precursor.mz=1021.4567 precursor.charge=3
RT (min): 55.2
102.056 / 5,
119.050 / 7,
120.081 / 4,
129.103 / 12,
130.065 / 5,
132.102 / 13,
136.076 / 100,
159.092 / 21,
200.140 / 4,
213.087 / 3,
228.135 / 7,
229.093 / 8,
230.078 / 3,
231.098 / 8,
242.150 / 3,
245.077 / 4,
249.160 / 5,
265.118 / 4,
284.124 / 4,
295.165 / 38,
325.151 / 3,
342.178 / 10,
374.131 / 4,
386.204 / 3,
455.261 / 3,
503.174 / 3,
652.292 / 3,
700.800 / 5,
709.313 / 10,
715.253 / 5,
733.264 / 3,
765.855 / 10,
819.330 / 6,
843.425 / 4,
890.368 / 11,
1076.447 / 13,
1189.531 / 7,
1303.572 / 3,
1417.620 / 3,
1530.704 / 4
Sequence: KEQTC(cam)GDAWLNNIYATGIGSNDETEYI
Confidence: probable, 90%
Other candidates: none
Molecular formula: C131H196N34O49S; Share of listed intensity explained: 84%; Bonds covered: 10 of 26; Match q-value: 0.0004; From protein: WSC domain-containing protein (BOX15_Mlig032065g1, A0A267G580); Protein positions: 807-833
What each peak is: imm Y = 136.076, y2 = 295.165, imm W = 159.092, y1 = 132.102, b9 = 1076.447, b8 = 890.368, int. LNN = 342.178, b12++ = 709.313, b13++ = 765.855, int. ET = 231.098, int. NN = 229.093, int. LN = 228.135, b10 = 1189.531, b7 = 819.330, imm E = 102.056, b12-NH3++ = 700.800, int. GSND = 374.131, int. LN-CO = 200.140, int. DE = 245.077, b13 = 1530.704, b11 = 1303.572, int. ET-H2O = 213.087, int. ND = 230.078, b3 = 386.204, b11++ = 652.292, b12 = 1417.620, int. LNNI = 455.261

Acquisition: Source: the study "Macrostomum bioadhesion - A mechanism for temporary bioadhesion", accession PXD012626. Sample organism: Macrostomum lignano. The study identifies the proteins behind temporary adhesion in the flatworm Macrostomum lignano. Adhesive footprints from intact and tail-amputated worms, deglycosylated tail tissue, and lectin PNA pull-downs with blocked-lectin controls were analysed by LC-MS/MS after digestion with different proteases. The digest was prepared with Lys-N. Measured on Q Exactive (HCD).